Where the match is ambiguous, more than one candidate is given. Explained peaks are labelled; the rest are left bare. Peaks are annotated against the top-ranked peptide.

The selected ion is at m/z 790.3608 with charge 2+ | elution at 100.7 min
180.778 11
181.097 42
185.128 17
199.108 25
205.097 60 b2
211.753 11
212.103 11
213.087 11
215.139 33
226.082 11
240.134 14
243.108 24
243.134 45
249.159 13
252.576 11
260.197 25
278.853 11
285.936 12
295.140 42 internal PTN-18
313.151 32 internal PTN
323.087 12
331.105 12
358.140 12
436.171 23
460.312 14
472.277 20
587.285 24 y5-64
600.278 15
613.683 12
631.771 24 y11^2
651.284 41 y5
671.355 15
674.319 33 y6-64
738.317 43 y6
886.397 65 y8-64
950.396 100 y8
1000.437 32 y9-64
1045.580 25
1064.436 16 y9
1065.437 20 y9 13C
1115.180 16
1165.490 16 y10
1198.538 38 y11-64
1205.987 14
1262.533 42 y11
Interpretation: GFLPTNPDSPMM[+15.9949]EK (prob. 65%); GFLPTNPDSPM[+15.9949]MEK (prob. 35%)
Protein: corrinoid adenosyltransferase (btuR, Q8KDV3)
Position in protein: 66-79
Species: Chlorobaculum tepidum
Precursor neutral mass: 1578.707 Da

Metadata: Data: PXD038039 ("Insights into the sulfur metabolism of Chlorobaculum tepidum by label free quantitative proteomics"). Sample organism: Chlorobaculum tepidum TLS. Recorded for this sample: material: whole cell lysate; time: 40 hours post incubation. Proteins were digested with trypsin. These are HCD spectra.